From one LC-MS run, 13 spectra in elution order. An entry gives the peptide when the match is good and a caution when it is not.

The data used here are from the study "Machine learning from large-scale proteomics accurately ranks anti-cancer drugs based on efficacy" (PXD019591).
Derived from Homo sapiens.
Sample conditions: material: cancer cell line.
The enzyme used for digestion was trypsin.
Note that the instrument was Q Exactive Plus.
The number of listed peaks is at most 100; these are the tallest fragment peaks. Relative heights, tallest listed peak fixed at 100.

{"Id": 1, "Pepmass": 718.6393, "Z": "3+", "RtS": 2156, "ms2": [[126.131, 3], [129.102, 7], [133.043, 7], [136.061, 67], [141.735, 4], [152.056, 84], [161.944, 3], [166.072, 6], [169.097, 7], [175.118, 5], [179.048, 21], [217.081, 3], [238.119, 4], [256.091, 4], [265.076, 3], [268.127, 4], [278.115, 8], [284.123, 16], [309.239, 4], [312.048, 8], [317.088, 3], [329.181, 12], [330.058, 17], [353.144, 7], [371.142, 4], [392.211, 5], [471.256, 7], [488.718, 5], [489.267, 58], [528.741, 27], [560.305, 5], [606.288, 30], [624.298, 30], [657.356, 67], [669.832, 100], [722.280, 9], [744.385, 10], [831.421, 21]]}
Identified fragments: [(392.211, "y4"), (489.267, "y5"), (560.305, "y6"), (657.356, "y7"), (329.181, "y7 2+"), (744.385, "y8"), (831.421, "y9"), (217.081, "b2"), (722.280, "b6"), (129.102, "y1-H2O"), (471.256, "y5-H2O"), (624.298, "b6-H3PO4"), (284.123, "internal PAD"), (133.043, "C(cam) immonium")]
Candidate sequences:
1. ESIS(+79.97)PQPADSAC(+57.02)SSPAPSTGK | fairly confident
Calculated mass: 2152.8984 Da
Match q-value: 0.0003
From protein: Sentrin-specific protease 6 (SENP6, Q9GZR1)
Position in protein: 349-369
Order not fixed by the main ion series: E1-S2, I3-Q6, P7-C12, S18-K21

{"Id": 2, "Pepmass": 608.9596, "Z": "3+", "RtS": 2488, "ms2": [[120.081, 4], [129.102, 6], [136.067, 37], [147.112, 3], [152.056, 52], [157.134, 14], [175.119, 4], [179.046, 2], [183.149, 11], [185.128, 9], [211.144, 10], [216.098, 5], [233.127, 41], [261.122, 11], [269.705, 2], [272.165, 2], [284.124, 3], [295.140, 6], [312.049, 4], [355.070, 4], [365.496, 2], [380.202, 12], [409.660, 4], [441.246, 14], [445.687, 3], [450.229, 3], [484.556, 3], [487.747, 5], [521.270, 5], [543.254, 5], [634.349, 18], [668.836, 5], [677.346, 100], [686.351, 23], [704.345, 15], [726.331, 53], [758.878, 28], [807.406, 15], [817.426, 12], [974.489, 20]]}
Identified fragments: [(175.119, "y1"), (450.229, "y4"), (521.270, "y5"), (634.349, "y6"), (974.489, "y9"), (487.747, "y9 2+"), (726.331, "y13 2+"), (484.556, "y13 3+"), (211.144, "b2"), (677.346, "y13-H3PO4 2+"), (758.878, "y14-H3PO4 2+"), (807.406, "y15-H3PO4 2+"), (183.149, "a2"), (157.134, "internal LA-CO"), (185.128, "internal LA"), (233.127, "internal PY-CO"), (261.122, "internal PY")]
Candidate sequences:
1. IPYPGRS(+79.97)PQDLASTSR | confident
Calculated mass: 1823.8567 Da
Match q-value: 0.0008
From protein: Chromobox protein homolog 8 (CBX8, Q9HC52)
Position in protein: 104-119
Order not fixed by the main ion series: I1-P2, P4-S7, P8-D10, S13-S15

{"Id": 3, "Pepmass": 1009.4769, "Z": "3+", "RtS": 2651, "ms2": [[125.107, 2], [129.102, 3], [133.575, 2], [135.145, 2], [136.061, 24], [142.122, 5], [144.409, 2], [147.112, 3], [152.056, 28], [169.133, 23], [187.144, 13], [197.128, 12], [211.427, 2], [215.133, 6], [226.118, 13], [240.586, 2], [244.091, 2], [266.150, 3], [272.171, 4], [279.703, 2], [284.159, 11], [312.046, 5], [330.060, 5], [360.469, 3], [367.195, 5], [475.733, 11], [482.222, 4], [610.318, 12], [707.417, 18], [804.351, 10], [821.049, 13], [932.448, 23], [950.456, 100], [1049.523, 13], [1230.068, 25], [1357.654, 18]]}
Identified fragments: [(147.112, "y1"), (367.195, "y3"), (482.222, "y4"), (610.318, "y5"), (950.456, "y8"), (475.733, "y8 2+"), (1049.523, "y9"), (129.102, "y1-H2O"), (932.448, "y8-H2O"), (197.128, "b2-H2O"), (187.144, "a2"), (226.118, "internal PQ"), (244.091, "internal QD"), (266.150, "internal PVS-H2O"), (284.159, "internal PVS")]
Candidate sequences:
1. LTPVSLSNS(+79.97)PIKGADC(+57.02)QEVPQDKDGYK | doubtful
2. LTPVS(+79.97)LSNSPIKGADC(+57.02)QEVPQDKDGYK | doubtful
3. LTPVSLS(+79.97)NSPIKGADC(+57.02)QEVPQDKDGYK | doubtful

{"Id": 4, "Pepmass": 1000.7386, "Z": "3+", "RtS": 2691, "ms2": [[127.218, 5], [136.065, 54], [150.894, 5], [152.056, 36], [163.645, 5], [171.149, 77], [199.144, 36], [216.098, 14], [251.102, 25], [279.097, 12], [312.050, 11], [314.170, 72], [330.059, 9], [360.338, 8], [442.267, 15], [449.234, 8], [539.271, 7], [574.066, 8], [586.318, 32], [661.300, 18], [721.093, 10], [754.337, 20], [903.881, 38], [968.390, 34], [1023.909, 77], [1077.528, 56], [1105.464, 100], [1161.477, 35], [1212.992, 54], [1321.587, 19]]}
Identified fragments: [(442.267, "y4"), (586.318, "y6"), (1077.528, "y10"), (539.271, "y10 2+"), (1321.587, "y12"), (661.300, "y12 2+"), (754.337, "y14 2+"), (199.144, "b2"), (314.170, "b3"), (903.881, "y17-H3PO4 2+"), (968.390, "y18-H3PO4 2+"), (171.149, "a2"), (216.098, "internal SQ"), (251.102, "internal YS"), (279.097, "internal DY")]
Candidate sequences:
1. VVDYSQFQES(+79.97)DDADEDYGRDSGPPTK | fairly confident
Calculated mass: 2999.1982 Da
From protein: Nuclear ubiquitous casein and cyclin-dependent kinase substrate 1 (NUCKS1, Q9H1E3)
Position in protein: 10-35
Order not fixed by the main ion series: Y4-D12, A13-D14, E15-D16, Y17-D20, S21-G22, P23-K26

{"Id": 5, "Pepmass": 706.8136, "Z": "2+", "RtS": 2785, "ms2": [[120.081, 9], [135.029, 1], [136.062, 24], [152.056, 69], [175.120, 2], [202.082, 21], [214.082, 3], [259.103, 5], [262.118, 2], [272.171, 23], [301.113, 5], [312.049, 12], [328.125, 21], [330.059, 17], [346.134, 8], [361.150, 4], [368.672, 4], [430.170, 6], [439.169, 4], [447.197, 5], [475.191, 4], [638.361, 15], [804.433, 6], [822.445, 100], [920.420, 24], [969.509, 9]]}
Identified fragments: [(175.120, "y1"), (272.171, "y2"), (439.169, "y3"), (368.672, "y6 2+"), (920.420, "y8"), (202.082, "b2"), (259.103, "b3"), (346.134, "b4"), (638.361, "y6-H3PO4"), (822.445, "y8-H3PO4"), (969.509, "y9-H3PO4"), (328.125, "b4-H2O"), (475.191, "b5-H2O"), (120.081, "F immonium")]
Candidate sequences:
1. NSGSFPSPSIS(+79.97)PR | confident
Calculated mass: 1411.6133 Da
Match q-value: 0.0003
From protein: Microtubule-associated tumor suppressor 1 (MTUS1, Q9ULD2)
Position in protein: 1258-1270
Order not fixed by the main ion series: N1-S2, P6-S7, P8-I10

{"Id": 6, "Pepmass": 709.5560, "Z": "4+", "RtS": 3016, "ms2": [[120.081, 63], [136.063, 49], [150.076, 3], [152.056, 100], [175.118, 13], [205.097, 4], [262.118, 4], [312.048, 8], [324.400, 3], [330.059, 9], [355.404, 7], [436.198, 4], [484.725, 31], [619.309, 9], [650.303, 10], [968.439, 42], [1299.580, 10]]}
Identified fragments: [(175.118, "y1"), (619.309, "y5"), (436.198, "y7 2+"), (968.439, "y8"), (484.725, "y8 2+"), (1299.580, "y11"), (650.303, "y11 2+"), (205.097, "internal GF"), (262.118, "internal FN"), (120.081, "F immonium")]
Candidate sequences:
1. AGFNYES(+79.97)PSKGGNFPSFPHDEVTDR | tentative
2. AGFNY(+79.97)ESPSKGGNFPSFPHDEVTDR | doubtful
3. AGFNYESPS(+79.97)KGGNFPSFPHDEVTDR | doubtful

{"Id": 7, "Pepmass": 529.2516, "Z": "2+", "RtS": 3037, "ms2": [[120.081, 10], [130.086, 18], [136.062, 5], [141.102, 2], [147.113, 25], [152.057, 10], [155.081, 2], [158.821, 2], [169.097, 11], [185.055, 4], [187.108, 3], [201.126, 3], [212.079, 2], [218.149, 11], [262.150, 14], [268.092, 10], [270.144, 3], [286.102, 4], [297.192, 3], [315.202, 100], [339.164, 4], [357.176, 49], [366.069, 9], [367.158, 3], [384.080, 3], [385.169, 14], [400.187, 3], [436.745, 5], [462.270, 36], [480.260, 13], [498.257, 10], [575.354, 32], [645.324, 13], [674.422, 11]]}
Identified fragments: [(147.113, "y1"), (218.149, "y2"), (315.202, "y3"), (462.270, "y4"), (575.354, "y5"), (674.422, "y6"), (384.080, "b3"), (130.086, "y1-NH3"), (201.126, "y2-NH3"), (297.192, "y3-H2O"), (436.745, "y8-H2O 2+"), (185.055, "b2-H3PO4"), (286.102, "b3-H3PO4"), (366.069, "b3-H2O"), (385.169, "b4-H3PO4"), (498.257, "b5-H3PO4"), (645.324, "b6-H3PO4"), (480.260, "precursor-H3PO4 2+"), (141.102, "internal PA-CO"), (169.097, "internal PA"), (120.081, "F immonium")]
Candidate sequences:
1. S(+79.97)DTVLFPAK | leaning
2. SDT(+79.97)VLFPAK | doubtful
From protein: Protein DBF4 homolog A (DBF4, Q9UBU7)
Position in protein: 508-516

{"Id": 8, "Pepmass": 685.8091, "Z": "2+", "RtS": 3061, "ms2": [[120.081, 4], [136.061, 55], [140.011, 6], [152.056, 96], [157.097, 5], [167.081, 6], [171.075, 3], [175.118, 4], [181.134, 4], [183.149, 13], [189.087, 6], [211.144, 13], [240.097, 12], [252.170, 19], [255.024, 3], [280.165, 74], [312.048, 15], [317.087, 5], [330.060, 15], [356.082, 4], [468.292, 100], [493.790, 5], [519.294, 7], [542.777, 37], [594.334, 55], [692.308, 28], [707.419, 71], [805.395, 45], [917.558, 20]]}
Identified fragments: [(175.118, "y1"), (468.292, "y4"), (692.308, "y6"), (805.395, "y7"), (189.087, "b2"), (356.082, "b3"), (594.334, "y6-H3PO4"), (707.419, "y7-H3PO4"), (917.558, "y9-H3PO4"), (542.777, "y10-H3PO4 2+"), (171.075, "b2-H2O"), (183.149, "internal PI-CO"), (211.144, "internal PI")]
Candidate sequences:
1. STS(+79.97)PIIGS(+79.97)PPVR | confident
Calculated mass: 1369.6044 Da
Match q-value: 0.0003
From protein: Protein PAT1 homolog 1 (PATL1, Q86TB9)
Position in protein: 177-188
Order not fixed by the main ion series: S1-T2, P4-I5, G7-S8, P9-V11

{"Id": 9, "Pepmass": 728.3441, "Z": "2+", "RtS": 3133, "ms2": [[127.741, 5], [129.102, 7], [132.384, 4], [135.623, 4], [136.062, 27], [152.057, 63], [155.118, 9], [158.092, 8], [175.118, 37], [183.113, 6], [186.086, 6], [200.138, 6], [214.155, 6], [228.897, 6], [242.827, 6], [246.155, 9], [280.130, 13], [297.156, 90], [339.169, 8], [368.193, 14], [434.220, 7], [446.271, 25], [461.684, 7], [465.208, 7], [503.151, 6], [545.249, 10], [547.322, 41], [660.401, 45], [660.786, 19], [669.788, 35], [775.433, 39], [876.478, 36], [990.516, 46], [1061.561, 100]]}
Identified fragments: [(175.118, "y1"), (246.155, "y2"), (446.271, "y4"), (547.322, "y5"), (660.401, "y6"), (775.433, "y7"), (876.478, "y8"), (990.516, "y9"), (1061.561, "y10"), (158.092, "y1-NH3"), (183.113, "b2-H3PO4"), (297.156, "b3-H3PO4"), (368.193, "b4-H3PO4"), (186.086, "internal NA")]
Candidate sequences:
1. S(+79.97)LNANTDITSLAR | confident
Calculated mass: 1454.6766 Da
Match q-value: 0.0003
From protein: Kinesin-associated protein 3 (KIFAP3, Q92845)
Position in protein: 60-72
Order not fixed by the main ion series: S1-N3, S10-L11

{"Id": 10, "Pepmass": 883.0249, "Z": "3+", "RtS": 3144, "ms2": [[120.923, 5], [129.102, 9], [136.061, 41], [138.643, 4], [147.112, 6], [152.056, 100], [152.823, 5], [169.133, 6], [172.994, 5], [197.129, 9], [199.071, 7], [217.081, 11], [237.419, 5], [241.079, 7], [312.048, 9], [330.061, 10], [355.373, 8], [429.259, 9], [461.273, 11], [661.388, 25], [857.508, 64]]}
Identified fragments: [(147.112, "y1"), (461.273, "y4"), (661.388, "y6"), (857.508, "y8"), (429.259, "y8 2+"), (129.102, "y1-H2O")]
Candidate sequences:
1. SDISDQEEDEES(+79.97)EGC(+57.02)PVSINLSK | doubtful
2. S(+79.97)DISDQEEDEESEGC(+57.02)PVSINLSK | doubtful
3. SDIS(+79.97)DQEEDEESEGC(+57.02)PVSINLSK | doubtful

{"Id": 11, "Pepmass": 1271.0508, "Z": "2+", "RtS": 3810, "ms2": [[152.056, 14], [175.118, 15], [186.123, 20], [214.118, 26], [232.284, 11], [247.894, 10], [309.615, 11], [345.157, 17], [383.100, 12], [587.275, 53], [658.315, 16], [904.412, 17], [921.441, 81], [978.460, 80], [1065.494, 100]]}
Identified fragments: [(175.118, "y1"), (587.275, "y5"), (658.315, "y6"), (214.118, "b2"), (345.157, "b3"), (921.441, "b9"), (978.460, "y10-H3PO4"), (1065.494, "y11-H3PO4"), (904.412, "b9-NH3"), (186.123, "a2")]
Candidate sequences:
1. NVMSAFGLTDDQVSGPPS(+79.97)APAEDR | fairly confident
Calculated mass: 2540.0890 Da
From protein: Protein TFG (TFG, Q92734)
Position in protein: 180-203
Order not fixed by the main ion series: N1-V2, S4-T9, D10-S18, P20-D23

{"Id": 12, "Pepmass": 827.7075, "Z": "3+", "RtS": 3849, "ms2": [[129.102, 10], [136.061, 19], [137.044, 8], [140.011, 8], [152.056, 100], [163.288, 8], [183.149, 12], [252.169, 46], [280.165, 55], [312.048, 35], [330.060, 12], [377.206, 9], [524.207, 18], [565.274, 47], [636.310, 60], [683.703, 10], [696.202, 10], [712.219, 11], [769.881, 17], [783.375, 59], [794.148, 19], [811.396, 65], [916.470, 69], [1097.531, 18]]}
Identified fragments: [(565.274, "y5"), (636.310, "y6"), (783.375, "y7"), (1097.531, "y11"), (769.881, "y15 2+"), (811.396, "y16-H3PO4 2+"), (916.470, "y18-H3PO4 2+")]
Candidate sequences:
1. SSS(+79.97)PIPLT(+79.97)PSKEGSAVFAGFEGR | tentative
2. S(+79.97)SSPIPLT(+79.97)PSKEGSAVFAGFEGR | doubtful
3. SS(+79.97)SPIPLT(+79.97)PSKEGSAVFAGFEGR | doubtful
From protein: MSL complex subunit 3 (MSL3, Q8N5Y2)
Position in protein: 398-420

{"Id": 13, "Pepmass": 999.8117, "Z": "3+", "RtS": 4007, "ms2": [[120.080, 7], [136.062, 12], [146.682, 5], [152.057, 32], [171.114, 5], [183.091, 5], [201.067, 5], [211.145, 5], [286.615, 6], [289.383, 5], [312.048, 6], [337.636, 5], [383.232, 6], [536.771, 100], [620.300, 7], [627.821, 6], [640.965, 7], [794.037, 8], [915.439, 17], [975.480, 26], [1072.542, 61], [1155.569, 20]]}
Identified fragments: [(975.480, "y9"), (1072.542, "y10"), (536.771, "y10 2+"), (211.145, "b2"), (383.232, "b4"), (915.439, "b9"), (1155.569, "y11-H3PO4"), (627.821, "y12-H3PO4 2+"), (120.080, "F immonium")]
Candidate sequences:
1. LPTAPFGC(+57.02)APGTSFLQVT(+79.97)PPTSQNTTAR | leaning
2. LPTAPFGC(+57.02)APGTS(+79.97)FLQVTPPTSQNTTAR | doubtful
From protein: Zinc finger protein 280C (ZNF280C, Q8ND82)
Position in protein: 523-550